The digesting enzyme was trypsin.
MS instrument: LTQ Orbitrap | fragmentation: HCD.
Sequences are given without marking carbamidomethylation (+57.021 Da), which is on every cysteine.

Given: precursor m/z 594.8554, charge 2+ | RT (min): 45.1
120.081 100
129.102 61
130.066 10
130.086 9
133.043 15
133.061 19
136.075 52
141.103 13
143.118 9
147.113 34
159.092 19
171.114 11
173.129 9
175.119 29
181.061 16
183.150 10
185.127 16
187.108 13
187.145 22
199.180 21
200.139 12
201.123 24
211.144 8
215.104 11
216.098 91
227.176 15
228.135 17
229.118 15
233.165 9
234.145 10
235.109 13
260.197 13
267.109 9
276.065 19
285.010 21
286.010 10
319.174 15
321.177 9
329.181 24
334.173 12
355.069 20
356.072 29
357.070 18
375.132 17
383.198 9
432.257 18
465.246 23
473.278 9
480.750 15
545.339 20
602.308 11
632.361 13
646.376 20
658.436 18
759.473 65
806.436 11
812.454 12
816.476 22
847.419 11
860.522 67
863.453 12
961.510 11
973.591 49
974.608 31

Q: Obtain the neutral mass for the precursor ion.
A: Using (m/z − 1.00728) × 2, the mass is 1187.696 Da.

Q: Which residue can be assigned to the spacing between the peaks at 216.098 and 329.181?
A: gap=113.083; residue=leucine or isoleucine (L/I); residue mass=113.084

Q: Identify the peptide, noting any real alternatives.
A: SQLTTIILGSR - 99%

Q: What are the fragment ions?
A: 175.119 [y1]; 216.098 [b2]; 319.174 [y3]; 329.181 [b3]; 432.257 [y4]; 545.339 [y5]; 759.473 [y7]; 860.522 [y8]; 973.591 [y9]

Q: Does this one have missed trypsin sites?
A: No, none.

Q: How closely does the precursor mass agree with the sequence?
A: The error is +7.4 ppm, given a calculated m/z of 594.8510.